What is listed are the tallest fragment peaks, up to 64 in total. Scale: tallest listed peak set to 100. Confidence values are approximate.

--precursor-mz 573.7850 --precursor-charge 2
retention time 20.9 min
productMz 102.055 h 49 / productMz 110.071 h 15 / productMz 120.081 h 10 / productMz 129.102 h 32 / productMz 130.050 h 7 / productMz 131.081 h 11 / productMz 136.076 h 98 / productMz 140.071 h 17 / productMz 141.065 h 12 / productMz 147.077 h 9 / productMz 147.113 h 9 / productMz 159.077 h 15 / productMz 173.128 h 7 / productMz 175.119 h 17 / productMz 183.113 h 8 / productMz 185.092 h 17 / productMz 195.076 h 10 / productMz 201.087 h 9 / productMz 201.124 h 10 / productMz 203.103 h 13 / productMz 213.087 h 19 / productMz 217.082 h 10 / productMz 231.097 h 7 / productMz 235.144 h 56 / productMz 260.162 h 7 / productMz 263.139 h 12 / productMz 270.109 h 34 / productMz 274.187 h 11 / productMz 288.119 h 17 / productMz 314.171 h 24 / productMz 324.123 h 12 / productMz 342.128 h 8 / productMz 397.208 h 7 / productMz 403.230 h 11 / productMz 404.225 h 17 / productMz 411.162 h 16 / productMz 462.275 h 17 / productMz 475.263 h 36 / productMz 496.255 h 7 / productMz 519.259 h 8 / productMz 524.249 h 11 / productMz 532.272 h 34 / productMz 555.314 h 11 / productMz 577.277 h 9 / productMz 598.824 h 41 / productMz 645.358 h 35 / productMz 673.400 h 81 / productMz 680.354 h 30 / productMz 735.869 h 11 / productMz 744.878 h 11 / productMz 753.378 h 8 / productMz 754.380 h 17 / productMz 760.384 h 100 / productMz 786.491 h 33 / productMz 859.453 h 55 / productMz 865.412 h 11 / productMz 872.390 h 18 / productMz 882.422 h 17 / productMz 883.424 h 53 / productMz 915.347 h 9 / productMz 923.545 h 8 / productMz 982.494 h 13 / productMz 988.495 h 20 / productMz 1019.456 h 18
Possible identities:
* ASEVDIEEVR [high, 99%]
Mods: none; Elemental formula: C47H79N13O20; Explained intensity: 31%; Cleavages seen: 8 of 9; Precursor neutral mass: 1145.555 Da
What each peak is: 102.055 immonium E | 131.081 a2 | 141.065 b2-H2O | 159.077 b2 | 175.119 y1 | 270.109 b3-H2O | 274.187 y2 | 288.119 b3 | 403.230 y3 | 532.272 y4 | 645.358 y5 | 760.384 y6 | 859.453 y7 | 988.495 y8

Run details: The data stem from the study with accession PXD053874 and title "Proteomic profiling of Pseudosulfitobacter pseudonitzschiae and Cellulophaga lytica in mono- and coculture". The study covers Cellulophaga lytica and Pseudosulfitobacter pseudonitzschiae. Sample details: material: cells from agar colonies; medium: RMAR agar (1.2% agar). Digestion enzyme: trypsin. MS/MS on Orbitrap Exploris 480, fragmentation by HCD.